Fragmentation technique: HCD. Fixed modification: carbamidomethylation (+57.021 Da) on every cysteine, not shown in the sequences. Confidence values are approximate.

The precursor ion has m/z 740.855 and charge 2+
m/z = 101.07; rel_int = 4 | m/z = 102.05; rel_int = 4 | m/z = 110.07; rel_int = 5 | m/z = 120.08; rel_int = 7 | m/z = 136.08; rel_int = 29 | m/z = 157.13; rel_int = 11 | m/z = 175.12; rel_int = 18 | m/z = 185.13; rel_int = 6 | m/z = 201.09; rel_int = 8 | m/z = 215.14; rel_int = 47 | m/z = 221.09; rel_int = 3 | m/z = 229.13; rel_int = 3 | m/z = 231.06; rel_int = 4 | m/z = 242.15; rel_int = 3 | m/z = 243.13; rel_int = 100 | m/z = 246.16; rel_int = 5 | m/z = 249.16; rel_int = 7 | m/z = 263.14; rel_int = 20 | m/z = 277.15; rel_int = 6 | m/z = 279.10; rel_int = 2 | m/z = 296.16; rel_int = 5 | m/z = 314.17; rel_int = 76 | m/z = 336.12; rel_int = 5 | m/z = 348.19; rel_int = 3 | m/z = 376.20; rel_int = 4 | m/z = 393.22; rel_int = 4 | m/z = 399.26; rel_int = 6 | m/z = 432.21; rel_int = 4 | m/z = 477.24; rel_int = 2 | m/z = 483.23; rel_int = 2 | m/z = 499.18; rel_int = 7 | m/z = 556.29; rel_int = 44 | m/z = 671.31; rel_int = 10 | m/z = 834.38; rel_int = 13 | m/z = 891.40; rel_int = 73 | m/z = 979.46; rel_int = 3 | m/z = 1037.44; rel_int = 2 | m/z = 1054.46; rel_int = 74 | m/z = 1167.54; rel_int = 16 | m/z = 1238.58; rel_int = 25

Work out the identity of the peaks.
102.05 → immonium E
120.08 → immonium F
136.08 → immonium Y
157.13 → AL-CO internal
175.12 → y1
185.13 → AL internal
201.09 → EA internal
215.14 → a2
221.09 → YG internal
229.13 → y2-NH3
243.13 → b2
246.16 → y2
249.16 → LY-CO internal
277.15 → LY internal
279.10 → YD internal
296.16 → b3-H2O
314.17 → b3
336.12 → GYD internal
348.19 → ALY internal
376.20 → y3-NH3
393.22 → y3
477.24 → EALY internal
499.18 → YGYD internal
556.29 → y4
671.31 → y5
834.38 → y6
891.40 → y7
1037.44 → y8-NH3
1054.46 → y8
1167.54 → y9
1238.58 → y10

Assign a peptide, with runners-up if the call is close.
LEALYGYDYFAR
Chance of being right: 0.99
Next best: none

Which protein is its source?
Serine hydrolase BPHL (BPHL, Q86WA6), residues 193 to 204.

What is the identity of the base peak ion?
The identity of the m/z 243.13 peak is b2: the first 2 residues (LE), charge 1+.

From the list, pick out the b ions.
b2 and b3.